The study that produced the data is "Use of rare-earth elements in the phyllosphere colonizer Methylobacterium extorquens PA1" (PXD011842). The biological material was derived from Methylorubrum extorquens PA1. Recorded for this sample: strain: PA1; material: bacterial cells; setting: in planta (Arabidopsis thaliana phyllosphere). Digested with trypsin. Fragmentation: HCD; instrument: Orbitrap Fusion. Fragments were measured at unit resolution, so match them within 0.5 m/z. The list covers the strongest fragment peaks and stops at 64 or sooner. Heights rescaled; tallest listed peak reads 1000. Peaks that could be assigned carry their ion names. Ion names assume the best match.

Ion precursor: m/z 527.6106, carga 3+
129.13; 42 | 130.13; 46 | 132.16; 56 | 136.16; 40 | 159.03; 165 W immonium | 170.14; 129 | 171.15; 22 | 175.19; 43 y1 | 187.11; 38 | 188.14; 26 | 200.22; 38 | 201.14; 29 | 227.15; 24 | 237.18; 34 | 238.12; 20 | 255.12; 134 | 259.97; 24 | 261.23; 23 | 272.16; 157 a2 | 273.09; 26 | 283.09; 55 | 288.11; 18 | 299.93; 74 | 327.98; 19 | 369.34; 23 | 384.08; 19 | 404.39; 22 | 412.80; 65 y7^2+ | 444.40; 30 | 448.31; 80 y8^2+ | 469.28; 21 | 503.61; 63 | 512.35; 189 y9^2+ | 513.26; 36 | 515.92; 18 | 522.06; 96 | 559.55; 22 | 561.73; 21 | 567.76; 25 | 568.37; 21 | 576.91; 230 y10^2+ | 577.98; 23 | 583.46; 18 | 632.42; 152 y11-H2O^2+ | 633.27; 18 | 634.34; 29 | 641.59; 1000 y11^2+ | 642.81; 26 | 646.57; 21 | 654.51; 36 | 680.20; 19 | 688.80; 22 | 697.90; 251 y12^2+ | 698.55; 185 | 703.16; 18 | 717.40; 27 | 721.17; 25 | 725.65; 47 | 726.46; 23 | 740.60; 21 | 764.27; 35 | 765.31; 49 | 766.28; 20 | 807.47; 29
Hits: {"WLEEQAPERVPAR": "98%"}
Modifications: none; Chemical formula: C70H109N21O21; Theoretical neutral mass: 1579.8107 Da; Precursor error: -0.5 ppm; Explained intensity: 54%; Backbone bonds with an ion: 7 of 12; Precursor neutral mass: 1579.810 Da; Residues whose order the peaks leave open: P7-A12